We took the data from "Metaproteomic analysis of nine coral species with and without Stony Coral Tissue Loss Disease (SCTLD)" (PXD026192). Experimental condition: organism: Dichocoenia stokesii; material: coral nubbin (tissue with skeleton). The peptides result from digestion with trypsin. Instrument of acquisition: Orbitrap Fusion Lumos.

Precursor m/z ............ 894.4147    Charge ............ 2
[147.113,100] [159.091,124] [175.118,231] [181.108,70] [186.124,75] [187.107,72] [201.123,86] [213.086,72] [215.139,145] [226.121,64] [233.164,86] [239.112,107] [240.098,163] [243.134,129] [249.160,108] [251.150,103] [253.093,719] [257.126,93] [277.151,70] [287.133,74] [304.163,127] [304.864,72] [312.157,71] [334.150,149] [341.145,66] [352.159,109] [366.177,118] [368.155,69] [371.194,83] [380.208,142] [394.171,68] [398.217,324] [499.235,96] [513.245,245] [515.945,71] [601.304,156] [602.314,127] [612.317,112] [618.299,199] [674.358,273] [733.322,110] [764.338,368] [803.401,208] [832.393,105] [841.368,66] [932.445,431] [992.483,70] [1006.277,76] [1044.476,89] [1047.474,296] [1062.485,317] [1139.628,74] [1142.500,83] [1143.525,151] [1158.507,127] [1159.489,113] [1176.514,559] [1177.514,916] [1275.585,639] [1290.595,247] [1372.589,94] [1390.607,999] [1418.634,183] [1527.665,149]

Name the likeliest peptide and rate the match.
FLHDVEDEEAWIRE [firm, 99%]

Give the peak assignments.
y11 (1390.607), internal-HD (253.093), y10 (1275.585), y9 (1176.514), y7 (932.445), y12(2+) (764.338), b3 (398.217), y8 (1047.474), y5 (674.358), b4 (513.245), y6 (803.401), y12 (1527.665), b3-H2O (380.208), y2 (304.163), y9-H2O (1158.507), immonium W (159.091), internal-LHD (366.177), y9-NH3 (1159.489), b5 (612.317), internal-HDV (352.159), internal-LH (251.150), y11-H2O (1372.589), a2 (233.164), y2-NH3 (287.133)

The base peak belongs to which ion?
m/z 1390.607 is assigned as y11, that is, the last 11 residues (DVEDEEAWIRE), charge 1+.

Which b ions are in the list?
b3, b4 and b5.

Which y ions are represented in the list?
y2, y5, y6, y7, y8, y9, y10, y11 and y12.

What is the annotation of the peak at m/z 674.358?
You are looking at y5 at m/z 674.358, which corresponds to the last 5 residues (AWIRE), charge 1+.